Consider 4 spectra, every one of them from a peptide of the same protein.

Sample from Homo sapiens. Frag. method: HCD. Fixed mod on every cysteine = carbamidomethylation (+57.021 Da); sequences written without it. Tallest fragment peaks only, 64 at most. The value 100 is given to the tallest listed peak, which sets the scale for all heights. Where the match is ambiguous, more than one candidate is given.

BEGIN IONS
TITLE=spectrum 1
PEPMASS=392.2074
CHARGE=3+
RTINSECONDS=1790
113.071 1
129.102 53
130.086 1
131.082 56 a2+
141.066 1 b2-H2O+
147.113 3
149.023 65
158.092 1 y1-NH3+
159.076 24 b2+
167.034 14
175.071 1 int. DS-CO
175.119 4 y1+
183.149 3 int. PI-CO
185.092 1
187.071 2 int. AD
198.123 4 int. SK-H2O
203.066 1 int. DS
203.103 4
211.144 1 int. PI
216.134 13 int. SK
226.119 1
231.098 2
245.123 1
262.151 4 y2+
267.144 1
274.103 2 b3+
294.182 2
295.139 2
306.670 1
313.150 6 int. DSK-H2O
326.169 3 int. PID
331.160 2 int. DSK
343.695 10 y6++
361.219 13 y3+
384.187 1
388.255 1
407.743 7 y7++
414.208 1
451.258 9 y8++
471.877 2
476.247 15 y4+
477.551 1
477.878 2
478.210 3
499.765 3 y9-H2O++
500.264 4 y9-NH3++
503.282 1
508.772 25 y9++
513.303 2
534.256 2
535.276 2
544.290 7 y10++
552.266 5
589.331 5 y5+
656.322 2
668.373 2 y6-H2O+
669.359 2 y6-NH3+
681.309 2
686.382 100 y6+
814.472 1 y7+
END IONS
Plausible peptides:
1. SADSKPIDVSR (prob. 99%)

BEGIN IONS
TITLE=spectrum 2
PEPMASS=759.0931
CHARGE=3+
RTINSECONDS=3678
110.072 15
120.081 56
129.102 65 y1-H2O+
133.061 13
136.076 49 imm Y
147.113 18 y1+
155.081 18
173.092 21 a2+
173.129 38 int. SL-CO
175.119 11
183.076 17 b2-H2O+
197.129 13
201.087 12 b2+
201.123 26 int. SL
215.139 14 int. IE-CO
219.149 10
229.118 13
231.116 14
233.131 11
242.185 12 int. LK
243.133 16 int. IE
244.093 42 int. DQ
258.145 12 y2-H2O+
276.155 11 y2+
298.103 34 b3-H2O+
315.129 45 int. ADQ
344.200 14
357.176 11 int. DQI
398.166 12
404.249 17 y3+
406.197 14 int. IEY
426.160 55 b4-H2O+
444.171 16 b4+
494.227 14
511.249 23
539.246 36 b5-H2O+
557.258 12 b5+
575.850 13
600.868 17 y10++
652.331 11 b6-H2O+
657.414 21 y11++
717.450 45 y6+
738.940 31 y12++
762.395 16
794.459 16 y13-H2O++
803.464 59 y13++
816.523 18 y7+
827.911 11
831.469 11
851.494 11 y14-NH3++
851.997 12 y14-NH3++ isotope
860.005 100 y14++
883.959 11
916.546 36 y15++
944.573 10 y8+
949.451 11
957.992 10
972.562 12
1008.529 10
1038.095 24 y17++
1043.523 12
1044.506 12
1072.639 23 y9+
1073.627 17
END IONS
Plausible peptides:
1. EADQIIEYLKQQVSLLKEK (prob. 99%)

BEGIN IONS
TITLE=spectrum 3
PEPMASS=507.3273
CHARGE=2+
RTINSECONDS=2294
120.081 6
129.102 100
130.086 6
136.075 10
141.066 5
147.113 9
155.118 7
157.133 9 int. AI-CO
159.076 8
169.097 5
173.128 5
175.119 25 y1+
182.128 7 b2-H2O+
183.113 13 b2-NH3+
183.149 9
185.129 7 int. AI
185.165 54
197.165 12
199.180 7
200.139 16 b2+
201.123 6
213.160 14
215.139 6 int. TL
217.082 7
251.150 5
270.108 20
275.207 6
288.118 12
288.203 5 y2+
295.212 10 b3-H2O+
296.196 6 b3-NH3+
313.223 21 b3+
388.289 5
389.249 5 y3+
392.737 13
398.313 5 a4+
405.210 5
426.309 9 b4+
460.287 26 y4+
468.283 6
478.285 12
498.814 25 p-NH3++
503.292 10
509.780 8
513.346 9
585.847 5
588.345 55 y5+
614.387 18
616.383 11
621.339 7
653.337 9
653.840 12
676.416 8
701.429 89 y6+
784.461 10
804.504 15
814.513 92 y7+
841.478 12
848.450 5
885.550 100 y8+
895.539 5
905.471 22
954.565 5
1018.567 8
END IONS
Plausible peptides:
1. KAILQATLR (prob. 99%)
Likely co-fragmented peptide: VIASELGSM(+15.99)PELKK (3+), giving y1+ 147.113, b2+ 213.160, y2+ 275.207, y3+ 388.289, y5+ 614.387, y7+ 848.450, y8+ 905.471

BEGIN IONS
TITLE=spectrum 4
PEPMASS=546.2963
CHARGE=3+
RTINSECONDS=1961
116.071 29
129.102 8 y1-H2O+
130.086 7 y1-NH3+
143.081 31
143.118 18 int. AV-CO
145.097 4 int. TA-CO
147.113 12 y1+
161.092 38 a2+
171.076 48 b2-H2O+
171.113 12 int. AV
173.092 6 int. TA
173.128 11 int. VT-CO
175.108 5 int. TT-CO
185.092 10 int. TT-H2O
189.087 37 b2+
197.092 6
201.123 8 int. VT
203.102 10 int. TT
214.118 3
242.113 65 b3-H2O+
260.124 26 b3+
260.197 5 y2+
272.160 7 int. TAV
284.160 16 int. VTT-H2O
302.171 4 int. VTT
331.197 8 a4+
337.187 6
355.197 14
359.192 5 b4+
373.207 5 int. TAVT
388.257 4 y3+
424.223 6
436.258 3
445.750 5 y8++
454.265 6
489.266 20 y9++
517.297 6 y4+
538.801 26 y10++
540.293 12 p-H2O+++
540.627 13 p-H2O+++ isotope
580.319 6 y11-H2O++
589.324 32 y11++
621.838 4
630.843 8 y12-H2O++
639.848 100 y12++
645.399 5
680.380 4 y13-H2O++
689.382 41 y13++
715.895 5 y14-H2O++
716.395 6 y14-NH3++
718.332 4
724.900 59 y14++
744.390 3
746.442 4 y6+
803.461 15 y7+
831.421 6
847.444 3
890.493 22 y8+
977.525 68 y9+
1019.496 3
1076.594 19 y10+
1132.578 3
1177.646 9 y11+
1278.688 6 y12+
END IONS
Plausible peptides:
1. STAVTTVSSGTKEQIK (prob. 99%)

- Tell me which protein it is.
  Aminoacyl tRNA synthase complex-interacting multifunctional protein 1 (AIMP1, Q12904).

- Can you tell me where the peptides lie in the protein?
  EADQIIEYLKQQVSLLKEK (17-35), KAILQATLR (35-43), STAVTTVSSGTKEQIK (99-114), SADSKPIDVSR (144-154).

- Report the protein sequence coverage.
  Coverage by residue: 54 of 312 (17%).